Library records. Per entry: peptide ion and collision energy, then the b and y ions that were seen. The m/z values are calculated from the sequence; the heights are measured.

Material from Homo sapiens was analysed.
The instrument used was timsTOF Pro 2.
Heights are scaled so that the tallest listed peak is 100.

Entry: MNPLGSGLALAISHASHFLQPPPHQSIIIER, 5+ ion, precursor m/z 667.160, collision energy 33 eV
246.091 <45%> b2 | 417.246 <49%> y3 | 546.812 <48%> y9^2+ | 595.338 <47%> y10^2+ | 643.414 <37%> y5 | 643.864 <100%> y11^2+ | 858.504 <20%> y7 | 995.563 <20%> y8 | 1092.616 <22%> y9 | 1097.579 <20%> y19^2+
1189.640 <31%> y21^2+ | 1189.669 <20%> y10

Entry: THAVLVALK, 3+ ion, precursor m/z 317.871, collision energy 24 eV
239.114 <100%> b2 | 260.197 <70%> y2 | 310.151 <70%> b3 | 409.219 <61%> b4 | 430.302 <14%> y4

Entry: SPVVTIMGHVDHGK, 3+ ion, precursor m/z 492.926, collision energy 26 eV
341.193 <74%> y3 | 346.677 <42%> y6^2+ | 383.229 <73%> b4 | 440.708 <88%> y8^2+ | 456.220 <74%> y4 | 484.277 <61%> b5 | 497.250 <99%> y9^2+ | 547.774 <100%> y10^2+ | 555.289 <61%> y5 | 597.308 <91%> y11^2+
646.843 <72%> y12^2+ | 692.347 <45%> y6 | 695.369 <80%> y13^2+ | 749.369 <65%> y7 | 880.409 <31%> y8 | 1094.541 <49%> y10 | 1136.577 <55%> b11

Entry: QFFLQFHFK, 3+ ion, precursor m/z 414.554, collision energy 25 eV
431.240 <85%> y3 | 578.309 <93%> y4 | 706.367 <100%> y5 | 819.451 <87%> y6 | 966.520 <61%> y7

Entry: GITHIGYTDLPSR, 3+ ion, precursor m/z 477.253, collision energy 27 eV
359.204 <90%> y3 | 409.219 <58%> b4 | 472.288 <100%> y4 | 579.325 <49%> b6 | 587.315 <82%> y5 | 630.323 <93%> y11^2+ | 688.362 <62%> y6 | 742.388 <33%> b7 | 843.436 <50%> b8 | 908.447 <39%> y8
958.463 <30%> b9 | 1021.531 <37%> y9

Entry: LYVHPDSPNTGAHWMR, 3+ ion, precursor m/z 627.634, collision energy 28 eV
277.155 <100%> b2 | 406.701 <92%> b7^2+ | 802.873 <97%> y14^2+ | 812.394 <53%> b7 | 884.405 <61%> y15^2+ | 1069.500 <63%> y9

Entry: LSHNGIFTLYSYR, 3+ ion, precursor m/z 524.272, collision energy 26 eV
338.182 <34%> y2 | 425.214 <53%> y3 | 435.727 <58%> b8^2+ | 452.225 <73%> b4 | 475.243 <77%> y7^2+ | 509.247 <32%> b5 | 588.278 <100%> y4 | 622.331 <46%> b6 | 701.362 <41%> y5 | 769.399 <47%> b7
802.409 <48%> y6 | 870.447 <46%> b8 | 949.478 <36%> y7 | 983.531 <40%> b9

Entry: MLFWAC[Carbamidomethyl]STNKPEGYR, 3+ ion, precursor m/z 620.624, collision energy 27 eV
245.132 <30%> b2 | 392.200 <39%> b3 | 395.204 <34%> y3 | 578.280 <51%> b4 | 606.277 <63%> y10^2+ | 621.299 <6%> y5 | 641.796 <63%> y11^2+ | 734.836 <100%> y12^2+ | 749.394 <38%> y6 | 808.370 <60%> y13^2+
809.347 <5%> b6 | 864.912 <64%> y14^2+

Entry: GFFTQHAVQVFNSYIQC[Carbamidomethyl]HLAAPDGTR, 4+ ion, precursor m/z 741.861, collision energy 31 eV
308.656 <5%> y6^2+ | 508.751 <100%> b9^2+ | 545.268 <76%> y5 | 549.261 <23%> y10^2+ | 613.291 <54%> y11^2+ | 669.833 <46%> y12^2+ | 687.342 <23%> y7 | 688.841 <82%> b12^2+ | 718.331 <30%> b6 | 751.364 <49%> y13^2+
794.880 <43%> y14^2+ | 851.902 <58%> y15^2+ | 888.436 <57%> b8 | 925.436 <70%> y16^2+ | 937.485 <18%> y9 | 974.970 <55%> y17^2+ | 1016.495 <38%> b9 | 1115.563 <40%> b10 | 1262.632 <23%> b11

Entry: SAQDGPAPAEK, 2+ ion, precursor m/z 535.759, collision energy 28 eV
444.245 <42%> y4 | 459.183 <48%> b5 | 515.282 <50%> y5 | 612.335 <65%> y6 | 627.273 <48%> b7 | 669.357 <39%> y7 | 784.384 <100%> y8 | 912.442 <33%> y9